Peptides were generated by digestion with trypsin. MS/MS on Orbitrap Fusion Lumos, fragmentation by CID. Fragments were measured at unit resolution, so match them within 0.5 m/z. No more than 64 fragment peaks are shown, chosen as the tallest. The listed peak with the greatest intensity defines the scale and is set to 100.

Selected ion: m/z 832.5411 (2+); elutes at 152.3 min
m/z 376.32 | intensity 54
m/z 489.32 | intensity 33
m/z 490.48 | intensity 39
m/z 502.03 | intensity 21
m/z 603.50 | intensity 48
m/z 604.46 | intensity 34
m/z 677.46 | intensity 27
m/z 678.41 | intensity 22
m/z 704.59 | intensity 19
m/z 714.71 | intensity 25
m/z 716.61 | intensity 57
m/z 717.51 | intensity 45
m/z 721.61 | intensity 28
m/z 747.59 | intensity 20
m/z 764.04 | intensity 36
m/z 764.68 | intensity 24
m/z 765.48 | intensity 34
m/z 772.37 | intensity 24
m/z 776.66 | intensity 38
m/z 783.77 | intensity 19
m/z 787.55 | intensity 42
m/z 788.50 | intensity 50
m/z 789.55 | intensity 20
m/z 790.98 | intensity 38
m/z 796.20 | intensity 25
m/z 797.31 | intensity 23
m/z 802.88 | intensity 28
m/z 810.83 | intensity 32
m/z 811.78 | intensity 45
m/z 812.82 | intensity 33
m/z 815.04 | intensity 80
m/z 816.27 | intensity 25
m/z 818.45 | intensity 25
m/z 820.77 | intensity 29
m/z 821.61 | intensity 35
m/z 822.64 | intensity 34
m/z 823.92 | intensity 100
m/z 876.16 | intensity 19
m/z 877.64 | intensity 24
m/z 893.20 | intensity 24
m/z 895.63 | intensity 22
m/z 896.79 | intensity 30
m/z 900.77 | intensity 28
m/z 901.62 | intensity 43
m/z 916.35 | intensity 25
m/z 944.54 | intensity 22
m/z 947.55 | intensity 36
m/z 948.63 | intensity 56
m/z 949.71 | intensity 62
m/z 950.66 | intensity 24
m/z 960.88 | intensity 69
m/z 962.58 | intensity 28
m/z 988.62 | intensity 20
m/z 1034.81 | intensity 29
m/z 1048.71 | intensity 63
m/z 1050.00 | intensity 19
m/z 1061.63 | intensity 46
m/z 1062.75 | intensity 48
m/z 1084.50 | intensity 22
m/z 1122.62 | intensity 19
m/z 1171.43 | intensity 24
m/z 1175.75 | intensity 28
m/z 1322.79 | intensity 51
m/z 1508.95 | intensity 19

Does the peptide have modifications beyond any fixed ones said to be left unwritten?
Yes. Present: a TMT 6/10/11-plex tag on the N-terminus and a TMT 6/10/11-plex tag on K11.

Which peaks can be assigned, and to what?
y1	376.32
y2	489.32
y4	677.46
y5	764.68
y6	877.64
y7	948.63
y8	1061.63
b2	490.48
b3	603.50
b4	716.61
b5	787.55
b6	900.77
b9	1175.75
p-H2O++	823.92

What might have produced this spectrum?
(tmt)-LFLIAISSTLK(tmt)
Match probability: 0.99

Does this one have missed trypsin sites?
Missed sites: 0.